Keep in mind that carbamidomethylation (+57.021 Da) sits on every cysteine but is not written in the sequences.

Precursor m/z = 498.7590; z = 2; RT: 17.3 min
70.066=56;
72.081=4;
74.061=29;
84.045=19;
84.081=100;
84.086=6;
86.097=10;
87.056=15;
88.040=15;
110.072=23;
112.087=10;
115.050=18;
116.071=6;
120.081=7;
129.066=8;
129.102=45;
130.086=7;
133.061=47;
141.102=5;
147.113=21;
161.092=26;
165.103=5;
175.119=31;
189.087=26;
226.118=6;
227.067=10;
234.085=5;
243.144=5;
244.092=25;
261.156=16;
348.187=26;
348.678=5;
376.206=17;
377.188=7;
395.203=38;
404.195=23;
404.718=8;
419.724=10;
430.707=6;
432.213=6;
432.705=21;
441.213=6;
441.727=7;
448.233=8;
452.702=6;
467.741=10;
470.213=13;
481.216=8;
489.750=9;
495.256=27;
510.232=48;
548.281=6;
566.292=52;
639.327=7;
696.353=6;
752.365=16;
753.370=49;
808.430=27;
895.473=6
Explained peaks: y1 at 147.113 | y2 at 261.156 | y3 at 348.187 | y4 at 495.256 | y5 at 566.292 | y6 at 808.430 | y6²⁺ at 404.718 | y7²⁺ at 448.233 | b2 at 189.087 | y1-H2O at 129.102 | y1-NH3 at 130.086 | y2-H2O at 243.144 | y5-H2O at 548.281 | a1 at 74.061 | a2 at 161.092 | precursor-H2O²⁺ at 489.750 | Imm-K-NH3 at 84.081 | Imm-N at 87.056 | Imm-F at 120.081
Potential peptides:
1. TSK[GG]AFSNK (0.99)
Formula: C42H69N13O15
Error: -0.2 ppm
From protein: Exportin-T (Xpot, Q9CRT8)
Location: 662-669
Precursor neutral mass: 995.503 Da
Order not shown by the fragments: none

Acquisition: In terms of species, the sample is from Mus musculus. The sample: material: macrophages; treatment: lipopolysaccharide; extract: K-ε-GG ubiquitin remnant peptide enrichment. Enzymatic digestion was performed using trypsin. The mass spectrometer used was Q Exactive, with HCD as the fragmentation method.